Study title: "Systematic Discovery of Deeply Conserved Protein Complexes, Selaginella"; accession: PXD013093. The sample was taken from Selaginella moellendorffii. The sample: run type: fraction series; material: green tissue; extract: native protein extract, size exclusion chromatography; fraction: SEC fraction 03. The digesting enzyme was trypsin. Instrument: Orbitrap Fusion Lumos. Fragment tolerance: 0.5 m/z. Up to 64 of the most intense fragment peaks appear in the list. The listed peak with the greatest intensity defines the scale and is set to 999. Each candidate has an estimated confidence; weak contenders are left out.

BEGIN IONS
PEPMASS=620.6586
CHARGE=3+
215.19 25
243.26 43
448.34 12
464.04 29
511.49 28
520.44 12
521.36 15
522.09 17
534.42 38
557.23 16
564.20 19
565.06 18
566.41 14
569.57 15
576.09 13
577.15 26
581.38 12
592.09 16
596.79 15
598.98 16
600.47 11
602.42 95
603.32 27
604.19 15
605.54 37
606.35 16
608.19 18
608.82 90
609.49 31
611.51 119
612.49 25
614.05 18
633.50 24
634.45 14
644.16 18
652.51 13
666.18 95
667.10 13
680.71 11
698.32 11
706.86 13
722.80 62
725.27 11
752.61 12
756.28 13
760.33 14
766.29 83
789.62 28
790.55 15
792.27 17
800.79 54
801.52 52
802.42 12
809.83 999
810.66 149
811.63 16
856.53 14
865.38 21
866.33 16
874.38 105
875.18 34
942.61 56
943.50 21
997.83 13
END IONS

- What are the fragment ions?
  633.50 y6, 789.62 y8, 464.04 y9^2+, 666.18 y12^2+, 722.80 y13^2+, 766.29 y14^2+, 809.83 y15^2+, 874.38 y16^2+, 243.26 b2, 605.54 b11-H2O^2+, 215.19 a2, 790.55 y8 isotope

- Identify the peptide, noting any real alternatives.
  IESSLQYIHGVGQTTAR
Probability: 99%

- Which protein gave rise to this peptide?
  Plastid ribosomal protein S13 (SELMODRAFT_167206, D8R220), residues 57 to 73; the same sequence is also encoded elsewhere (other genes: 1).